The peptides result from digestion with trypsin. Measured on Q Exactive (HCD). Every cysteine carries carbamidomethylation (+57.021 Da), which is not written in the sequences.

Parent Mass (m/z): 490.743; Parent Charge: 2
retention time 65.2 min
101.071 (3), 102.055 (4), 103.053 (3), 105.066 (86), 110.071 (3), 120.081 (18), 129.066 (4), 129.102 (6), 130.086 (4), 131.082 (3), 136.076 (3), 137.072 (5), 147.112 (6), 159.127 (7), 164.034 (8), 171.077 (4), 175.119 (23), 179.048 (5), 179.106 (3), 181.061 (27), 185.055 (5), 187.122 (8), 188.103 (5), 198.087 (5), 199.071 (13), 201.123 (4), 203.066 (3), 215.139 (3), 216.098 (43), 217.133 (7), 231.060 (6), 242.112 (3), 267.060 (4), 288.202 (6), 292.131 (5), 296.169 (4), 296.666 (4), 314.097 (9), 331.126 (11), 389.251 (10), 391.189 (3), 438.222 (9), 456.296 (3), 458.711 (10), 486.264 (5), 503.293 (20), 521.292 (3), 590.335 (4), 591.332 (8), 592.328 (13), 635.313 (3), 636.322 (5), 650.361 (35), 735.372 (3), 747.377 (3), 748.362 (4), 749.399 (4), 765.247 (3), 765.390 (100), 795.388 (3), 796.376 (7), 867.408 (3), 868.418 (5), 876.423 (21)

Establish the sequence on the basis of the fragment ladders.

For the precursor at m/z 490.743 in charge state 2+, the neutral mass is 979.471 Da.

y series, read from the C-terminus, beginning at water plus a proton (19.018):
y1 175.119: +156.101 = R
y2 288.202: +113.083 = L/I
y3 389.251: +101.049 = T
y4 503.293: +114.042 = N
y5 650.361: +147.068 = F
y6 765.390: +115.029 = D
Gap from the last y ion to MH+: 215.09 = a gap (could be N + T, or Q + S, in either order)

From the N-terminus, the b series, with one proton (1.007) as its origin:
b2 216.098: +215.091 = a gap (could be N + T, or Q + S, in either order)
b3 331.126: +115.028 = D

Putting the steps together: <215.091>DFNTLR. This is not a full sequence. I and L are not distinguished.

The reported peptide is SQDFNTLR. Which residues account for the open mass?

- SQ: calculated 215.091, observed 215.091
Total: 979.472 Da calculated, 979.471 Da from the precursor.

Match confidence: 0.99
Explained peaks: y1 175.119, y2 288.202, y3 389.251, y4 503.293, y5 650.361, y6 765.390, b2 216.098, b3 331.126, y4-NH3 486.264, y6-H2O 747.377, y6-NH3 748.362, y7-NH3 876.423, y7-H2O^2 438.222, b2-H2O 198.087, b2-NH3 199.071, b3-NH3 314.097, a2 188.103, internal-TL 215.139, imm. Q 101.071, imm. F 120.081